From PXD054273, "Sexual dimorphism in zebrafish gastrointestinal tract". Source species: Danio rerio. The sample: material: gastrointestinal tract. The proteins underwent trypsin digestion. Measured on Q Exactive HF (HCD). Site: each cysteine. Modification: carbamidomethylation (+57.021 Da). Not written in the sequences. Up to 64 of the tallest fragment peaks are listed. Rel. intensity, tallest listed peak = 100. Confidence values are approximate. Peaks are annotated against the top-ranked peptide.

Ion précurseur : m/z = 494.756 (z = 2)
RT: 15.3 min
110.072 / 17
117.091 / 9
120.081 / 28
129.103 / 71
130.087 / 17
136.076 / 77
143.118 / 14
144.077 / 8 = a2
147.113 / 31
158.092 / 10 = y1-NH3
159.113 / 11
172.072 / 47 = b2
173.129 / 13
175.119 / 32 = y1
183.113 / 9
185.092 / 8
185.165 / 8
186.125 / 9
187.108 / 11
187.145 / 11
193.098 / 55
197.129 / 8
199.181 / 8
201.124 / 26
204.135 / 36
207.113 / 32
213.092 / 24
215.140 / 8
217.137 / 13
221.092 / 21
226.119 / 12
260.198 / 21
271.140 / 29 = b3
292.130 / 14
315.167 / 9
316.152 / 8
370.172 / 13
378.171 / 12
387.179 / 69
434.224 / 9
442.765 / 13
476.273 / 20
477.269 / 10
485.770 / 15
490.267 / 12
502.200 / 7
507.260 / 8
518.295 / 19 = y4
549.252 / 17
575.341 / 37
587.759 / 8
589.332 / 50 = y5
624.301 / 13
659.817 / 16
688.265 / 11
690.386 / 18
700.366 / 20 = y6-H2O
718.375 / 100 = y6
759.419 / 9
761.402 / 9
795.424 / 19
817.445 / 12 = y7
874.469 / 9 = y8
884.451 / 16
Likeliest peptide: NGVEATLER
Confidence in the match: confident, 99%
PTMs: none | Molecular formula: C40H69N13O16 | Theoretical neutral mass: 987.4985 Da | Share of listed intensity explained: 25% | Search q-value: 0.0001 | Source protein: Eukaryotic translation initiation factor 4 gamma 1a isoform X1 (eif4g1a, A0A8M3B020) | Location: 1322-1330 | Taxon: Danio rerio | Measured neutral mass: 987.497 Da | Order not shown by the fragments: T6-E8